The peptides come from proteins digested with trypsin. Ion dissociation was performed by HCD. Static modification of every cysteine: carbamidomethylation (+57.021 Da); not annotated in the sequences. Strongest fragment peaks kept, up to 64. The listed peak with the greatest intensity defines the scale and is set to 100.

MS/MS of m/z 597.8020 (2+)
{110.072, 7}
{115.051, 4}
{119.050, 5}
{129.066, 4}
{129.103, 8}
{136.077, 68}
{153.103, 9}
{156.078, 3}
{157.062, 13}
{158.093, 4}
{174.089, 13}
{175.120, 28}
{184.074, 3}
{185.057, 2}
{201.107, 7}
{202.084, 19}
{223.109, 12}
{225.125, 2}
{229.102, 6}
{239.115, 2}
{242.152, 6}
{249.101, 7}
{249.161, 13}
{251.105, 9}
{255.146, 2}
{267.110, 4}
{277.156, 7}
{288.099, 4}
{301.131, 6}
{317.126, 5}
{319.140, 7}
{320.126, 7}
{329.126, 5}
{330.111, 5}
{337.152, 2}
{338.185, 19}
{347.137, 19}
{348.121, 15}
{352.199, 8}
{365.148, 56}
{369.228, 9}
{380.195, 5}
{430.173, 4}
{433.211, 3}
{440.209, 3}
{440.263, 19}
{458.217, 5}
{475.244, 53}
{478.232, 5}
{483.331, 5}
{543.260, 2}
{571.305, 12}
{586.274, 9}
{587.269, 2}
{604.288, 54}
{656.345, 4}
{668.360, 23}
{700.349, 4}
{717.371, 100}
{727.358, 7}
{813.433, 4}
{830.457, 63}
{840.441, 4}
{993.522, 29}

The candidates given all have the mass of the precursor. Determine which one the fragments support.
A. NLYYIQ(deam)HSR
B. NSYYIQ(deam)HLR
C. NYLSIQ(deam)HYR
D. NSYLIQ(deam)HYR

D; NSYLIQ(deam)HYR.

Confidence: 0.99
Explained peaks: 175.120 [y1], 338.185 [y2], 475.244 [y3], 604.288 [y4], 717.371 [y5], 830.457 [y6], 993.522 [y7], 202.084 [b2], 365.148 [b3], 478.232 [b4], 158.093 [y1-NH3], 458.217 [y3-NH3], 586.274 [y4-H2O], 700.349 [y5-NH3], 813.433 [y6-NH3], 184.074 [b2-H2O], 185.057 [b2-NH3], 347.137 [b3-H2O], 348.121 [b3-NH3], 174.089 [a2], 337.152 [a3], 223.109 [int(SY-CO)], 239.115 [int(Q(deam)H-CO)], 249.161 [int(YL-CO)], 251.105 [int(SY)], 267.110 [int(Q(deam)H)], 277.156 [int(YL)], 301.131 [int(HY)], 380.195 [int(IQ(deam)H)], 430.173 [int(Q(deam)HY)], 543.260 [int(IQ(deam)HY)], 110.072 [imm. H], 136.077 [imm. Y]